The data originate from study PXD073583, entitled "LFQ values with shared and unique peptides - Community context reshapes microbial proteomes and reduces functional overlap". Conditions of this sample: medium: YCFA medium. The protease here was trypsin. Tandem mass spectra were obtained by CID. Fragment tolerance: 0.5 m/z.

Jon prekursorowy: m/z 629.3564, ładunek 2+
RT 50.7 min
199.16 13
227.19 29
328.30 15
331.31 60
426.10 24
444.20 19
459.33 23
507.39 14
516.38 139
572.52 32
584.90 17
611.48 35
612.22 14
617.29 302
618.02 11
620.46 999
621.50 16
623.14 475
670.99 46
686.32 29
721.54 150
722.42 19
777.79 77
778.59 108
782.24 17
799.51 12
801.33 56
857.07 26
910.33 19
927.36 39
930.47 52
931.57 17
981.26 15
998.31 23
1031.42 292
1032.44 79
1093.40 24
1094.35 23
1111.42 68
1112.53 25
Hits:
#1 LLTEDNLQALK, 0.99
PTMs: none; Calculated monoisotopic mass: 1256.6976 Da; Precursor error: +0.5 ppm; Intensity explained: 56%; Bond coverage: 7 of 10; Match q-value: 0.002; Species: Butyrivibrio fibrisolvens; Neutral mass: 1256.698 Da; Peptide ends: one end was not made by the enzyme; Residues whose order the peaks leave open: D5-L7
Assignments:
| m/z | ion |
|---|---|
| 227.19 | b2 |
| 331.31 | y3 |
| 459.33 | y4 |
| 516.38 | y9 2+ |
| 620.46 | prec-H2O 2+ |
| 801.33 | y7 |
| 927.36 | b8 |
| 930.47 | y8 |
| 931.57 | y8 isotope |
| 998.31 | b9 |
| 1031.42 | y9 |
| 1032.44 | y9 isotope |
| 1093.40 | b10-H2O |
| 1111.42 | b10 |
| 1112.53 | b10 isotope |